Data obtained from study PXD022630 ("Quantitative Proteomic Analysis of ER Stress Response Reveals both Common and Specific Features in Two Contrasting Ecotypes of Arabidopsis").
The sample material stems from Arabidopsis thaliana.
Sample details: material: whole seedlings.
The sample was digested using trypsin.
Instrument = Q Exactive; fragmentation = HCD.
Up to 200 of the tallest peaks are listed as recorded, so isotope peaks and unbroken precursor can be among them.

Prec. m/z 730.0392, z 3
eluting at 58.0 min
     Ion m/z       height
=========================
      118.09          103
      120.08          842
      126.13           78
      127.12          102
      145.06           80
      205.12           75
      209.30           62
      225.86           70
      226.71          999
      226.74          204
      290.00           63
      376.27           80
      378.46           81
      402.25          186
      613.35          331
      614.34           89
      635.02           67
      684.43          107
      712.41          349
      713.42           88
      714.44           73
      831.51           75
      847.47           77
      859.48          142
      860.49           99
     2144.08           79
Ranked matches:
* [TMT6plex]-TAPNVFTSQSIEQFFGSV, 90%
Mods: a TMT 6/10/11-plex tag on the N-terminus; Monoisotopic mass: 2187.1051 Da; Mass error: -4.3 ppm; Matched intensity: 56%; Neutral mass: 2187.096 Da; Order taken from the database: T1-A2, P3-N4, T7-G16
Fragment matches:
120.08 immonium F
712.41 b5
613.35 b4
402.25 b2
859.48 b6
684.43 a5
118.09 y1
127.12 reporter
860.49 b6 iso1
713.42 b5 iso1
145.06 int(GS)
126.13 reporter
205.12 y2